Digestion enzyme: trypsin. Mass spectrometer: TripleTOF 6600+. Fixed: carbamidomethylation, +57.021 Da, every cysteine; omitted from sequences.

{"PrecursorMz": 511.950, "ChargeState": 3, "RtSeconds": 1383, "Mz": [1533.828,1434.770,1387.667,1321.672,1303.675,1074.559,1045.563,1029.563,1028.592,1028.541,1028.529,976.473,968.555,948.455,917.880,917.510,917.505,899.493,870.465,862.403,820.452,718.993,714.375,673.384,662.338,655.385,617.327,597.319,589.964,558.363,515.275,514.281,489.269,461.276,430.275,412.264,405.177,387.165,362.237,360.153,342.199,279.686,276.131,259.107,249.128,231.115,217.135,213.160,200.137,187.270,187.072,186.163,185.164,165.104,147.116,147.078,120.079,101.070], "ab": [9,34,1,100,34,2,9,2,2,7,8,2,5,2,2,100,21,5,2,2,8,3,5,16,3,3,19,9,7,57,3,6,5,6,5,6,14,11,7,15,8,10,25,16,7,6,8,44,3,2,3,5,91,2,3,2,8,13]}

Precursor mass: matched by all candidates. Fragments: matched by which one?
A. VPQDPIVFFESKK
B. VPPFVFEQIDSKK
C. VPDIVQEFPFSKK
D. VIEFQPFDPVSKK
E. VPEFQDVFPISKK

D = VIEFQPFDPVSKK.

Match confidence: 0.99
Peak annotations: 147.116 y1 +K | 362.237 y3 +SK | 558.363 y5 +PV | 279.686 y5^2 | 673.384 y6 +D | 820.452 y7 +F | 917.510 y8 +P | 1045.563 y9 +Q | 1321.672 y11 +EF | 1434.770 y12 +I | 213.160 b2 +VI | 342.199 b3 +E | 489.269 b4 +F | 617.327 b5 +Q | 714.375 b6 +P | 976.473 b8 +FD | 655.385 y6-18 | 899.493 y8-18 | 1028.541 y9-17 | 514.281 y9-18^2 | 1303.675 y11-18 | 185.164 a2 | 461.276 a4 | 1533.828 precursor | 276.131 FQ internal | 360.153 PFD internal | 387.165 EFQ-18 internal | 405.177 EFQ internal | 101.070 immonium Q | 120.079 immonium F